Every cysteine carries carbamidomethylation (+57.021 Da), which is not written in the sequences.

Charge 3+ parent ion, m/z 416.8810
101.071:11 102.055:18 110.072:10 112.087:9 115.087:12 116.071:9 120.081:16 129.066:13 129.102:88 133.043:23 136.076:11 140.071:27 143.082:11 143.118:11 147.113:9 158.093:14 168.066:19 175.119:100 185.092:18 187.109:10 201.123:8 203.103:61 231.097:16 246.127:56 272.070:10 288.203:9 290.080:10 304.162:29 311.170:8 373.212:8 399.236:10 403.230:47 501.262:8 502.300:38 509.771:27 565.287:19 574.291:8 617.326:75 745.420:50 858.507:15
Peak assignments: imm E 102.055 | imm R-NH3 112.087 | imm C(cam) 133.043 | y1-NH3 158.093 | y1 175.119 | a2 203.103 | b2 231.097 | int EC-H2O 272.070 | int EC 290.080 | y2 304.162 | y6++ 373.212 | y3 403.230 | y8-NH3++ 501.262 | y4 502.300 | y8++ 509.771 | y9-H2O++ 565.287 | y9++ 574.291 | y5 617.326 | y6 745.420 | y7 858.507
Top hit: TECLKDVVER
Probability correct: 0.99
Close rivals: none close
Calculated mass: 1247.6180 Da
Precursor mass error: +2.5 ppm
Matched intensity: 62%
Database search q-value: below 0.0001
Precursor neutral mass: 1247.621 Da
Order not shown by the fragments: none

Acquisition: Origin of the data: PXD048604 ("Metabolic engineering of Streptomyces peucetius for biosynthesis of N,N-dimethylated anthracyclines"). This sample is of Streptomyces peucetius subsp. caesius origin. Digestion: trypsin. The peptide ions were fragmented by HCD; the mass spectrometer was Q Exactive HF.